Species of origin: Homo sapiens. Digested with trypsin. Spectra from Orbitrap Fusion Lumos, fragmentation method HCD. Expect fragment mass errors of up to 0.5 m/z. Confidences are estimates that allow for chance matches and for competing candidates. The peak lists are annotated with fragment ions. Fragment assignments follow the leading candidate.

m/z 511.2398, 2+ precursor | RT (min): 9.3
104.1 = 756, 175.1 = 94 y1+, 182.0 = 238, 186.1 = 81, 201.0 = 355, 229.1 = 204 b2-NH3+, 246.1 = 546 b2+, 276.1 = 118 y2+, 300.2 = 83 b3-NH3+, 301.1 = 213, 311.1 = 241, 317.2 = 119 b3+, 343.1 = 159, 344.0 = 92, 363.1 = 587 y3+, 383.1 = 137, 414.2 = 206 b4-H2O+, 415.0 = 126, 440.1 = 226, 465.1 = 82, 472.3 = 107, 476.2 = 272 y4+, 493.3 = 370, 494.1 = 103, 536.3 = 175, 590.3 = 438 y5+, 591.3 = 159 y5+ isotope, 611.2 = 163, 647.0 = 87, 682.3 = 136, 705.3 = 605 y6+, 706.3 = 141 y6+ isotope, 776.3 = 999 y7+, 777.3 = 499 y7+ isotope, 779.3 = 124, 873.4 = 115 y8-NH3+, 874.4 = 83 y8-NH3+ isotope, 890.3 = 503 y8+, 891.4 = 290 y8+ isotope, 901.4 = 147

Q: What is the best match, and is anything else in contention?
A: MNADNISTR
Conf.: 0.99

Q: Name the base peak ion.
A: The ion y7+ gives the peak at m/z 776.3; it corresponds to the last 7 residues (ADNISTR), charge 1+.

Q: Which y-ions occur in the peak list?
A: y1, y2, y3, y4, y5, y6, y7 and y8.

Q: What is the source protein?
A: Nebulin (NEB, P20929), residues 302 to 310.

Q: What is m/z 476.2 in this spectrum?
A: The peak at m/z 476.2 belongs to y4+, i.e. the last 4 residues (ISTR), charge 1+.